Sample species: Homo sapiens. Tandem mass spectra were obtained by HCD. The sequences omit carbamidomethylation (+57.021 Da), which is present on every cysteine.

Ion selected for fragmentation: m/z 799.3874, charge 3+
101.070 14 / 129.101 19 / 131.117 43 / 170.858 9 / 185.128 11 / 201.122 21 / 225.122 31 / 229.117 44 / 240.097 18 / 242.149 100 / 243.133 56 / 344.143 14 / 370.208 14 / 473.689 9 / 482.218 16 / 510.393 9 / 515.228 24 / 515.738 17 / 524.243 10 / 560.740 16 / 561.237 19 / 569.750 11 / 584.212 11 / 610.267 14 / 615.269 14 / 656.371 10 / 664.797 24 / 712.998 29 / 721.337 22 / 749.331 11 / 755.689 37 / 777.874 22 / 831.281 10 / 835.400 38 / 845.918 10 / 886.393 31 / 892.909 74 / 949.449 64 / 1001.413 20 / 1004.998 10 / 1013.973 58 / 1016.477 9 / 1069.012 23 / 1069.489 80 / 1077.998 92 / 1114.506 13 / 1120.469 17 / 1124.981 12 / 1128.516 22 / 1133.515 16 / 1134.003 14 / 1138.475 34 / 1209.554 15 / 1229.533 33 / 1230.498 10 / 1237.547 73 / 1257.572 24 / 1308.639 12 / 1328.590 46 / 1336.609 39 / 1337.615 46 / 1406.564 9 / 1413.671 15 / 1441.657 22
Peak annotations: 242.149 (b2), 1077.998 (y18^2), 1069.489 (y18-17^2), 892.909 (y15^2), 949.449 (y16^2), 1013.973 (y17^2), 243.133 (internal-EL), 1328.590 (y11), 229.117 (internal-LD), 835.400 (y14^2), 1229.533 (y10), 886.393 (y7), 225.122 (b2-17), 664.797 (y11^2), 1069.012 (y18-18^2), 1441.657 (y12), 721.337 (y12^2), 777.874 (y13^2), 201.122 (internal-LD-28), 1001.413 (y8), 482.218 (b4-17), 1133.515 (y19-17^2), 615.269 (y10^2), 370.208 (b3), 344.143 (internal-LDD), 101.070 (immonium Q), 1114.506 (y9), 749.331 (y6)
Proposed peptide: LQQELDDLLVDLDHQRQSAC
Confidence: near certain, 99%
Modifications: only the fixed ones; Calculated mass: 2395.1438 Da; Precursor error: -1.4 ppm; Share of listed intensity explained: 59%; Taxon: Homo sapiens; Neutral mass: 2395.140 Da; Order not shown by the fragments: L1-Q2, Q15-C20